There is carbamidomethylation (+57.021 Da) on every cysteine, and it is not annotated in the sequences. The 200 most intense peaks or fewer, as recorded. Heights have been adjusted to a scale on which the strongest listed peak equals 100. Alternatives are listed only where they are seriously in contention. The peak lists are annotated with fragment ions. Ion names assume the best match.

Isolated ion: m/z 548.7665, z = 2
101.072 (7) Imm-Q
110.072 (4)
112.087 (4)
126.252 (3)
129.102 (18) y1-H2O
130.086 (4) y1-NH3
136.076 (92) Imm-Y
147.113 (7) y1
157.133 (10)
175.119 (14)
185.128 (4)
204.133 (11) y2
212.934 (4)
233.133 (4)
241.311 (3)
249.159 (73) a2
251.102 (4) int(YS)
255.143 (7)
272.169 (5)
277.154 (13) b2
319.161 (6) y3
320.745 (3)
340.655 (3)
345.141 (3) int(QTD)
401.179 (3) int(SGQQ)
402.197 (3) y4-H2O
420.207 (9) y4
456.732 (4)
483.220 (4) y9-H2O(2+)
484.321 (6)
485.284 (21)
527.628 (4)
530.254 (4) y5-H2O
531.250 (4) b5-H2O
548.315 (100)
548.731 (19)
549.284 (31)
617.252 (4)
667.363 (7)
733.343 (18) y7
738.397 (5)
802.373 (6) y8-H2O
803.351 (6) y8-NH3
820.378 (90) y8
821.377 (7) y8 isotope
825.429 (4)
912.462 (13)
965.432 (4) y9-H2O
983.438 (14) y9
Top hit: LYSGQQTDGK - secure, 99%
Mods: none | Formula: C46H73N13O18 | Calculated monoisotopic mass: 1095.5197 Da | Cleavages seen: 7 of 9 | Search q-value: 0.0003 | From protein: Tyrosine-protein kinase ZAP-70 (Zap70, P43404) | Protein positions: 177-186 | Organism: Mus musculus | Order taken from the database: G4-Q6
Probably mixed in: ALSSAGQHVAR [z=2] - y1 175.119, b2 185.128, y6 667.363, y7 738.397, y8 825.429, y9 912.462

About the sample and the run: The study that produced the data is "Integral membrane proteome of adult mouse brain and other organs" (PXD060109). Sample source (organism): Mus musculus. Experimental condition: genotype: wild type; material: spleen; extract: integral membrane fraction (carbonate-extracted); time: adult. Protease: trypsin.